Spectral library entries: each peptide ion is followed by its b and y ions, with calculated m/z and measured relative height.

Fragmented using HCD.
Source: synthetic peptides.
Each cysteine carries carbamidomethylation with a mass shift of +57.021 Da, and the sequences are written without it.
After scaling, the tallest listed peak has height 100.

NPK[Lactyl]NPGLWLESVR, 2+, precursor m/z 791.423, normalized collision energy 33
175.119 (I=85) [y1];
212.103 (I=28) [b2];
274.187 (I=11) [y2];
361.219 (I=17) [y3];
412.219 (I=100) [b3];
490.253 (I=13) [b8^2+];
490.262 (I=13) [y4];
526.262 (I=16) [b4];
603.346 (I=21) [y5];
789.425 (I=22) [y6];
1056.584 (I=61) [y9];
1170.627 (I=16) [y10]

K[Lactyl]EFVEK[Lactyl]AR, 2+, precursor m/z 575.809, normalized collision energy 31
175.119 (I=10) [y1];
246.156 (I=7) [y2];
288.161 (I=2) [y4^2+];
330.166 (I=39) [b2];
337.695 (I=1) [y5^2+];
411.229 (I=3) [y6^2+];
446.272 (I=12) [y3];
477.234 (I=24) [b3];
674.383 (I=34) [y5];
705.345 (I=1) [b5];
821.452 (I=100) [y6];
905.461 (I=1) [b6];
950.494 (I=25) [y7]

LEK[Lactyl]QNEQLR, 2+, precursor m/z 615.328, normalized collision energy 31
175.119 (I=52) [y1];
243.134 (I=41) [b2];
286.158 (I=10) [b4^2+];
288.203 (I=28) [y2];
394.206 (I=4) [y6^2+];
416.262 (I=26) [y3];
443.250 (I=39) [b3];
494.265 (I=47) [y7^2+];
528.272 (I=3) [b8^2+];
545.304 (I=31) [y4];
558.786 (I=3) [y8^2+];
571.309 (I=13) [b4];
659.347 (I=78) [y5];
685.352 (I=2) [b5];
787.406 (I=100) [y6];
942.453 (I=1) [b7];
987.522 (I=84) [y7];
1055.537 (I=1) [b8];
1116.564 (I=15) [y8]

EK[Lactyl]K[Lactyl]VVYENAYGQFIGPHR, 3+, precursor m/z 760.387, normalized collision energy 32
175.119 (I=44) [y1];
233.630 (I=1) [y4^2+];
330.166 (I=20) [b2];
364.713 (I=4) [b5^2+];
409.231 (I=15) [y3];
446.245 (I=2) [b6^2+];
456.246 (I=15) [y8^2+];
466.252 (I=73) [y4];
530.282 (I=10) [b3];
537.778 (I=1) [y9^2+];
567.787 (I=7) [b8^2+];
573.296 (I=1) [y10^2+];
579.336 (I=12) [y5];
603.306 (I=6) [b9^2+];
629.350 (I=7) [b4];
630.318 (I=3) [y11^2+];
694.839 (I=2) [y12^2+];
713.348 (I=1) [b11^2+];
726.405 (I=23) [y6];
728.419 (I=14) [b5];
776.371 (I=5) [y13^2+];
777.378 (I=1) [b12^2+];
825.905 (I=3) [y14^2+];
854.463 (I=4) [y7];
875.439 (I=1) [y15^2+];
891.482 (I=4) [b6];
911.485 (I=43) [y8];
975.497 (I=5) [y16^2+];
1074.548 (I=20) [y9];
1075.555 (I=7) [y17^2+];
1134.568 (I=1) [b8];
1145.585 (I=69) [y10];
1259.628 (I=100) [y11];
1388.671 (I=1) [y12];
1551.734 (I=1) [y13];
1553.748 (I=1) [b12]

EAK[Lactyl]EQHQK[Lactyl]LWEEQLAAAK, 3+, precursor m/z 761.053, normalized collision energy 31
147.113 (I=35) [y1];
201.087 (I=33) [b2];
218.150 (I=33) [y2];
289.187 (I=48) [y3];
301.187 (I=8) [y6^2+];
360.224 (I=41) [y4];
365.708 (I=1) [y7^2+];
401.203 (I=39) [b3];
430.230 (I=3) [y8^2+];
473.308 (I=33) [y5];
530.246 (I=4) [b4];
562.273 (I=26) [b8^2+];
579.811 (I=2) [y10^2+];
601.367 (I=31) [y6];
618.815 (I=2) [b9^2+];
679.869 (I=9) [y11^2+];
711.854 (I=1) [b10^2+];
730.409 (I=80) [y7];
743.899 (I=12) [y12^2+];
776.376 (I=5) [b11^2+];
795.363 (I=10) [b6];
812.428 (I=23) [y13^2+];
840.897 (I=2) [b12^2+];
859.452 (I=100) [y8];
876.457 (I=5) [y14^2+];
923.422 (I=48) [b7];
940.979 (I=14) [y15^2+];
996.987 (I=1) [b15^2+];
1041.037 (I=20) [y16^2+];
1045.531 (I=99) [y9];
1076.555 (I=7) [y17^2+];
1123.538 (I=14) [b8];
1158.615 (I=32) [y10];
1236.622 (I=17) [b9];
1358.731 (I=10) [y11];
1422.701 (I=1) [b10];
1486.790 (I=3) [y12];
1680.786 (I=1) [b12]

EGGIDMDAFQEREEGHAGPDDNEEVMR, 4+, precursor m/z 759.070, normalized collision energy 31
175.119 (I=73) [y1];
187.071 (I=8) [b2];
244.093 (I=33) [b3];
306.159 (I=7) [y2];
332.160 (I=1) [y5^2+];
357.177 (I=14) [b4];
389.182 (I=2) [y6^2+];
405.228 (I=10) [y3];
472.204 (I=4) [b5];
476.205 (I=1) [y13^3+];
534.270 (I=8) [y4];
552.735 (I=6) [y9^2+];
581.246 (I=6) [y10^2+];
601.253 (I=3) [b16^3+];
603.244 (I=4) [b6];
614.267 (I=4) [y16^3+];
616.764 (I=4) [y11^2+];
657.282 (I=4) [y17^3+];
663.313 (I=8) [y5];
675.293 (I=3) [b12^2+];
685.294 (I=9) [y12^2+];
699.968 (I=1) [y18^3+];
713.804 (I=6) [y13^2+];
748.991 (I=10) [y19^3+];
772.670 (I=35) [y20^3+];
777.356 (I=15) [y6];
804.336 (I=4) [b14^2+];
811.012 (I=19) [y21^3+];
854.692 (I=25) [y22^3+];
892.383 (I=11) [y7];
893.034 (I=100) [y23^3+];
901.376 (I=6) [b16^2+];
920.898 (I=1) [y16^2+];
936.894 (I=3) [b17^2+];
985.419 (I=3) [y17^2+];
1007.410 (I=4) [y8];
1049.448 (I=4) [y18^2+];
1064.435 (I=2) [b10];
1104.463 (I=13) [y9];
1122.982 (I=7) [y19^2+];
1158.501 (I=22) [y20^2+];
1161.484 (I=44) [y10];
1216.014 (I=1) [y21^2+];
1232.521 (I=18) [y11];
1555.644 (I=1) [y14]

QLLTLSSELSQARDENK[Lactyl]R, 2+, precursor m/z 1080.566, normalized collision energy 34
175.119 (I=100) [y1];
242.150 (I=75) [b2];
355.234 (I=34) [b3];
375.235 (I=25) [y2];
489.278 (I=45) [y3];
618.321 (I=97) [y4];
644.834 (I=47) [y10^2+];
733.348 (I=36) [y5];
796.387 (I=20) [y13^2+];
1542.812 (I=48) [b14]

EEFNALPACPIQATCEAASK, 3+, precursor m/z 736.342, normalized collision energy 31
147.113 (I=26) [y1];
234.145 (I=32) [y2];
259.092 (I=33) [b2];
305.182 (I=15) [y3];
333.150 (I=32) [y6^2+];
376.219 (I=25) [y4];
383.674 (I=5) [y7^2+];
419.192 (I=14) [y8^2+];
483.221 (I=15) [y9^2+];
520.204 (I=3) [b4];
588.290 (I=41) [y11^2+];
591.241 (I=61) [b5];
665.292 (I=54) [y6];
668.305 (I=45) [y12^2+];
704.325 (I=48) [b6];
752.350 (I=48) [y14^2+];
766.340 (I=50) [y7];
808.892 (I=18) [y15^2+];
837.377 (I=72) [y8];
844.411 (I=6) [y16^2+];
872.415 (I=7) [b8];
965.436 (I=89) [y9];
1032.446 (I=54) [b9];
1078.520 (I=4) [y10];
1175.573 (I=100) [y11];
1370.641 (I=3) [b12]

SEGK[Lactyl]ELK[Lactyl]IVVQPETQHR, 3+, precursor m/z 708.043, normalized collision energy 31
175.119 (I=41) [y1];
217.082 (I=21) [b2];
271.146 (I=2) [y4^2+];
274.103 (I=4) [b3];
312.178 (I=2) [y2];
384.193 (I=19) [y6^2+];
458.735 (I=12) [b7^2+];
474.219 (I=7) [b4];
497.757 (I=6) [y8^2+];
541.284 (I=23) [y4];
547.291 (I=7) [y9^2+];
603.262 (I=13) [b5];
670.327 (I=10) [y5];
703.891 (I=1) [y11^2+];
767.379 (I=100) [y6];
824.954 (I=4) [y13^2+];
895.438 (I=42) [y7];
916.462 (I=24) [b7];
953.523 (I=4) [y15^2+];
994.506 (I=34) [y8];
1029.546 (I=17) [b8];
1093.575 (I=10) [y9];
1206.659 (I=12) [y10]

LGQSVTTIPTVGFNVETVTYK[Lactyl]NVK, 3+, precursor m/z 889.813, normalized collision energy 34
147.113 (I=33) [y1];
171.113 (I=25) [b2];
246.181 (I=12) [y2];
299.171 (I=26) [b3];
360.224 (I=45) [y3];
386.203 (I=6) [b4];
485.272 (I=15) [b5];
560.340 (I=46) [y4];
577.309 (I=6) [y9^2+];
586.320 (I=4) [b6];
687.367 (I=16) [b7];
723.404 (I=50) [y5];
800.451 (I=14) [b8];
824.451 (I=100) [y6];
923.520 (I=39) [y7];
934.494 (I=10) [y16^2+];
1024.567 (I=57) [y8];
1153.610 (I=93) [y9];
1154.607 (I=52) [b21^2+];
1252.678 (I=18) [y10];
1366.721 (I=15) [y11];
1513.790 (I=6) [y12];
1570.811 (I=14) [y13]

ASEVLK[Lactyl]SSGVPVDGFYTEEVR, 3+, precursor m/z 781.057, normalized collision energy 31
159.076 (I=29) [b2];
274.187 (I=29) [y2];
350.697 (I=17) [b6^2+];
387.187 (I=16) [b4];
403.230 (I=10) [y3];
466.240 (I=2) [b9^2+];
500.271 (I=20) [b5];
500.740 (I=7) [y8^2+];
607.788 (I=9) [y10^2+];
633.320 (I=100) [y5];
656.314 (I=11) [y11^2+];
671.348 (I=11) [b13^2+];
700.388 (I=56) [b6];
773.393 (I=25) [b15^2+];
787.420 (I=35) [b7];
796.384 (I=68) [y6];
943.452 (I=60) [y7];
1000.473 (I=15) [y8];
1027.526 (I=5) [y18^2+];
1030.542 (I=76) [b10];
1034.491 (I=13) [b19^2+];
1115.500 (I=75) [y9];
1135.563 (I=2) [y20^2+];
1214.569 (I=33) [y10];
1311.622 (I=45) [y11]

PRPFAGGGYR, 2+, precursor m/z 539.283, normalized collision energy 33
175.119 (I=25) [y1];
254.161 (I=51) [b2];
412.706 (I=7) [y8^2+];
452.225 (I=2) [y4];
452.227 (I=2) [b9^2+];
490.757 (I=6) [y9^2+];
509.247 (I=3) [y5];
580.284 (I=6) [y6];
683.362 (I=2) [b7];
727.352 (I=4) [y7];
740.384 (I=6) [b8];
824.405 (I=100) [y8];
903.447 (I=7) [b9]

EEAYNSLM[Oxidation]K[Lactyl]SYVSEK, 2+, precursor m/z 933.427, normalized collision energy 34
147.113 (I=44) [y1];
259.092 (I=71) [b2];
276.155 (I=12) [y2];
330.130 (I=55) [b3];
363.187 (I=100) [y3];
462.256 (I=36) [y4];
625.319 (I=30) [y5];
712.351 (I=55) [y6];
912.467 (I=52) [y7];
1059.503 (I=40) [y8];
1172.587 (I=19) [y9];
1259.619 (I=27) [y10];
1373.662 (I=29) [y11];
1536.725 (I=16) [y12]

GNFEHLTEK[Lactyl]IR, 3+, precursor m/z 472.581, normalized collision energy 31
172.072 (I=36) [b2];
175.119 (I=100) [y1];
244.663 (I=4) [y3^2+];
288.203 (I=50) [y2];
349.666 (I=3) [b6^2+];
359.708 (I=1) [y5^2+];
416.250 (I=14) [y6^2+];
484.780 (I=38) [y7^2+];
488.319 (I=24) [y3];
549.301 (I=12) [y8^2+];
585.242 (I=2) [b5];
617.362 (I=27) [y4];
621.312 (I=2) [b10^2+];
622.835 (I=23) [y9^2+];
679.857 (I=3) [y10^2+];
718.409 (I=52) [y5];
831.493 (I=40) [y6];
928.416 (I=2) [b8];
968.552 (I=2) [y7]